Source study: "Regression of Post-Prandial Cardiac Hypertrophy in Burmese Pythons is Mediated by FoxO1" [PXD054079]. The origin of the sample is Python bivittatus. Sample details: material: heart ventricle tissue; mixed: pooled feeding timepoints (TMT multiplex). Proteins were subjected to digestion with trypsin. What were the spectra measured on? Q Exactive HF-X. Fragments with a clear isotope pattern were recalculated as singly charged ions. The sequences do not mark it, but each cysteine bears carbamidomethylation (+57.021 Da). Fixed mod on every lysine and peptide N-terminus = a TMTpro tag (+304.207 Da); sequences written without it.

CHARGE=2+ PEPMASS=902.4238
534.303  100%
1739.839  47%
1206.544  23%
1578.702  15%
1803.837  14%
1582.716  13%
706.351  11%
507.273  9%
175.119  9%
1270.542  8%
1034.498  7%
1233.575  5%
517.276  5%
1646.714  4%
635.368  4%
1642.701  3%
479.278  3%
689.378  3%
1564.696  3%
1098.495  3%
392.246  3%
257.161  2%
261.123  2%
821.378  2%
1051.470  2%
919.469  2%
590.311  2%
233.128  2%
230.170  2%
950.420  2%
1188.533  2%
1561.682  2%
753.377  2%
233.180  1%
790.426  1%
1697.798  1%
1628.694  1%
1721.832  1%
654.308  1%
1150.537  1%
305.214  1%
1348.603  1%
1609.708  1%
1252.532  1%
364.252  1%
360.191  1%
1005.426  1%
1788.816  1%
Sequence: SDM(ox)VTEDGDPYVR (confidence 99%)
Mass error: +0.7 ppm; Share of listed intensity explained: 69%; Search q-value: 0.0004; Stretches of unproven order: G8-D9, P10-V12
Labelled peaks: 175.119 -> y1+, 233.128 -> PY-CO internal, 257.161 -> y2-NH3+, 261.123 -> PY internal, 305.214 -> tag ion, 360.191 -> PYV internal, 364.252 -> a1+, 392.246 -> b1+, 479.278 -> a2+, 507.273 -> b2+, 517.276 -> y4-NH3+, 534.303 -> y4+, 590.311 -> b3-CH4SO+, 654.308 -> b3+, 689.378 -> b4-CH4SO+, 706.351 -> y6+, 753.377 -> b4+, 790.426 -> b5-CH4SO+, 821.378 -> y7+, 919.469 -> b6-CH4SO+, 950.420 -> y8+, 1034.498 -> b7-CH4SO+, 1051.470 -> y9+, 1098.495 -> b7+, 1150.537 -> y10+, 1206.544 -> b9-CH4SO+, 1233.575 -> y11-CH4SO+, 1252.532 -> b9-H2O+, 1270.542 -> b9+, 1348.603 -> y12-CH4SO+, 1803.837 -> p+